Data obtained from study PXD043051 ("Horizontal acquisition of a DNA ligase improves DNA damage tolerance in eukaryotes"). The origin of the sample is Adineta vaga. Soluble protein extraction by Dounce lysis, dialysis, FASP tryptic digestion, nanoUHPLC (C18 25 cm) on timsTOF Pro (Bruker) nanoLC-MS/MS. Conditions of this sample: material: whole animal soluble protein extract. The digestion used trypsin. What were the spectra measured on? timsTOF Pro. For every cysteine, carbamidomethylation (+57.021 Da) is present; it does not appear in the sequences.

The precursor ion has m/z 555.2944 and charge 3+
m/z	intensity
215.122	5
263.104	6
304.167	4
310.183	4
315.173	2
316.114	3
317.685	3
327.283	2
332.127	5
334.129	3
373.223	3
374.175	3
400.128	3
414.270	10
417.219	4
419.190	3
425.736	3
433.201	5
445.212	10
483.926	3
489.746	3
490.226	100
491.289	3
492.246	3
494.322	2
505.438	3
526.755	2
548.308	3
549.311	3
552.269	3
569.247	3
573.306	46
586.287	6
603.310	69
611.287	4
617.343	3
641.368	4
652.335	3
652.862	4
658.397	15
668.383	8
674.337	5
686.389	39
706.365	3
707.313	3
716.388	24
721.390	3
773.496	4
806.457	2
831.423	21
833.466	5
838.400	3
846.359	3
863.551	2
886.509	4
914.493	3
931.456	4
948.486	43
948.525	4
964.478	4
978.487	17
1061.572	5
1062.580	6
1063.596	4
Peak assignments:
* 490.226 = y4
* 603.310 = y5
* 573.306 = b5
* 948.486 = b8
* 686.389 = b6
* 716.388 = y6
* 831.423 = y7
* 978.487 = y8
* 658.397 = a6
* 445.212 = internal IMEA
* 668.383 = b6-H2O
* 586.287 = y5-NH3
* 263.104 = internal FD
* 1062.580 = b9 13C
* 1061.572 = b9
* 332.127 = internal MEA
* 833.466 = b7
* 433.201 = y3
* 304.167 = y2
* 931.456 = b8-NH3
* 374.175 = internal IME
* 489.746 = y8++
* 373.223 = b3
* 316.114 = internal GEE
Best candidate: KIMEAIFDLLGEER
Posterior probability: 0.99
Alternatives: none
Modified residues: none | Molecular formula: C74H122N18O23S | Calculated mass: 1662.8651 Da | Cleavages seen: 9 of 13